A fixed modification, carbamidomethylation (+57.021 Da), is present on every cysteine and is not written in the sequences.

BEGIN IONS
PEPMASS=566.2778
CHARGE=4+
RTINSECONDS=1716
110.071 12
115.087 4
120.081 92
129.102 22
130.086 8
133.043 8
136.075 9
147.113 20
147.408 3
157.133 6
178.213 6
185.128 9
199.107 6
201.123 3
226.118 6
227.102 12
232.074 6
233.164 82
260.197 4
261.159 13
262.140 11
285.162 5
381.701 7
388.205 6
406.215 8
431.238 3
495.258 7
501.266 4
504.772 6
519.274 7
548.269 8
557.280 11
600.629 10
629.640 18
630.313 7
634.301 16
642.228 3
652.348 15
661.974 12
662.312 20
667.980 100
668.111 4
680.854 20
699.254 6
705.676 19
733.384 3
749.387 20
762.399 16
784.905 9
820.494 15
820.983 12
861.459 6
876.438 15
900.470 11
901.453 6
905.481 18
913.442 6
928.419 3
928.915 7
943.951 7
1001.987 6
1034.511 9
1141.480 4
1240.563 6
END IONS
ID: FIDSCAAHGPPTFVKDSAVDK [very high]
Modifications: only the fixed ones; Molecular formula: C100H152N26O32S; Explained intensity: 67%; Bonds covered: 15 of 20; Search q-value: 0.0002; Peptide ends: one end was not made by the enzyme
Fragment annotation:
110.071,H immonium
120.081,F immonium
129.102,y1-H2O
130.086,y1-NH3
133.043,C(cam) immonium
147.113,y1
199.107,int PT
232.074,int CA
233.164,a2
261.159,b2
262.140,y2
381.701,y7++
431.238,y8++
501.266,y5-H2O
504.772,y9++
519.274,y5
600.629,y17+++
629.640,y18+++
634.301,y6
652.348,y12++
667.980,y19+++
680.854,y13++
705.676,y20+++
749.387,y14++
762.399,y7
784.905,y15++
861.459,y8
943.951,y18++

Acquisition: Experimental condition: run type: standard; material: synthetic tryptic peptide pool. Mass spectrometer: Orbitrap Fusion ETD. Fragmentation method: HCD. Source: synthetic peptides.